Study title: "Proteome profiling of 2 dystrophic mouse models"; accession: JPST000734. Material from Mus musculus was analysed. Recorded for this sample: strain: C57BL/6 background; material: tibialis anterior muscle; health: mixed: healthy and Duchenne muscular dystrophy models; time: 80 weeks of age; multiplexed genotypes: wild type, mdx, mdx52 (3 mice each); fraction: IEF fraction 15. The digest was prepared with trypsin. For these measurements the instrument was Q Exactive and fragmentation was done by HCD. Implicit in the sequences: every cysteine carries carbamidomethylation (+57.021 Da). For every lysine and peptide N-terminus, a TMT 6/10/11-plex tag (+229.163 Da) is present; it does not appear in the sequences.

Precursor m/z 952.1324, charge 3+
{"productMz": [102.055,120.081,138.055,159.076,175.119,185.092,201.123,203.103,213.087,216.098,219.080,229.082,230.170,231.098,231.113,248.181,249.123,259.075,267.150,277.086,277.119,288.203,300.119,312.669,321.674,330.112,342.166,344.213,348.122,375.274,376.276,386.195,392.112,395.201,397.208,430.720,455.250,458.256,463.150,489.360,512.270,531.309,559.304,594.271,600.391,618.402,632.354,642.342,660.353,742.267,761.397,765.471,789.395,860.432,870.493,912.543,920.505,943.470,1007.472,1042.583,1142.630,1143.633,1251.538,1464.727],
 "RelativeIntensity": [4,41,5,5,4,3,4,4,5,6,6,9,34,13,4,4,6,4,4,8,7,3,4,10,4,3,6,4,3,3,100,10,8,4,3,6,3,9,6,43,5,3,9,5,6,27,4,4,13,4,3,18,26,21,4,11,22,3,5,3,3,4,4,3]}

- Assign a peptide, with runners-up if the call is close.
  GGNTTEAM[+15.9949]EDFTGGVTEFFEIK (confident)

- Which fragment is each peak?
  y1 = 376.276, y2 = 489.360, y3 = 618.402, y4 = 765.471, y5 = 912.543, y7 = 1142.630, b2 = 344.213, b3 = 458.256, b4 = 559.304, b5 = 660.353, b6 = 789.395, b7 = 860.432, b8 = 1007.472, b10 = 1251.538, y3-H2O = 600.391, b5-H2O = 642.342, b8-CH4SO = 943.470, a4 = 531.309, a5 = 632.354, a6 = 761.397, internal TG = 159.076, internal TT-H2O = 185.092, internal VT = 201.123, internal TT = 203.103, internal TE-H2O = 213.087, internal NT = 216.098, internal AM[+15.9949] = 219.080, internal TE = 231.098, internal FT-H2O = 231.113, internal FT = 249.123, internal M[+15.9949]E-H2O = 259.075, internal M[+15.9949]E = 277.086, internal EF = 277.119, internal EAM[+15.9949]-H2O = 330.112, internal EAM[+15.9949] = 348.122, internal M[+15.9949]ED = 392.112, internal AM[+15.9949]ED = 463.150, immonium E = 102.055, immonium F = 120.081, whole tag = 230.170, y7 M+1 = 1143.633

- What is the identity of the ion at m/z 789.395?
  It is b6 at m/z 789.395: the first 6 residues (GGNTTE), charge 1+.

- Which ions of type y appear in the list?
  y1, y2, y3, y4, y5 and y7.

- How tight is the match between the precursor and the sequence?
  The computed m/z is 952.1334; the error is therefore -1.1 ppm.